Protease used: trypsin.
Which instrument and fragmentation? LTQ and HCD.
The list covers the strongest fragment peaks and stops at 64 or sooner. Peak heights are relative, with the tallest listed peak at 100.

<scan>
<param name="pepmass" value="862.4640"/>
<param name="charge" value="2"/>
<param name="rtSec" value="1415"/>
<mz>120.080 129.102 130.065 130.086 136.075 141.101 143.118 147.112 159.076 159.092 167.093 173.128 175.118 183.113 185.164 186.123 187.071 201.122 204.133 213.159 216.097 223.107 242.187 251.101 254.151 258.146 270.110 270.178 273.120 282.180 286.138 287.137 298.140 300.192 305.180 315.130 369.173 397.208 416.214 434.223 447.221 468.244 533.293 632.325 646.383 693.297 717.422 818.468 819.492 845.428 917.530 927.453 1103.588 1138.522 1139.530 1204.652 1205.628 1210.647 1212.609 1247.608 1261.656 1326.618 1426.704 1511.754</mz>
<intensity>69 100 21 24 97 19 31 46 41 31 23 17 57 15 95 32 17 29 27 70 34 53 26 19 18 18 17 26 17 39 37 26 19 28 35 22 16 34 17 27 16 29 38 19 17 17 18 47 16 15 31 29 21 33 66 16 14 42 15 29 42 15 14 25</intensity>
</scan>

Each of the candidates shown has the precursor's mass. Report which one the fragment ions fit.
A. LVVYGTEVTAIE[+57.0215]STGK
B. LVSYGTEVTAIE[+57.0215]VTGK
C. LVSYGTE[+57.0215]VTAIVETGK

Answer: C (LVSYGTE[+57.0215]VTAIVETGK). Match counts for b and y ions: 5 for A, 9 for B and 15 for C.

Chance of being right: 90%
Peak identities:
y1-H2O: 129.102
y1-NH3: 130.086
imm Y: 136.075
y1: 147.112
a2: 185.164
y2-H2O: 186.123
y2: 204.133
b2: 213.159
b3-H2O: 282.180
b3: 300.192
y3: 305.180
y4-H2O: 416.214
y4: 434.223
y5: 533.293
y6: 646.383
y7: 717.422
y8: 818.468
y9: 917.530
y10: 1103.588
y11: 1204.652
y12: 1261.656
y14: 1511.754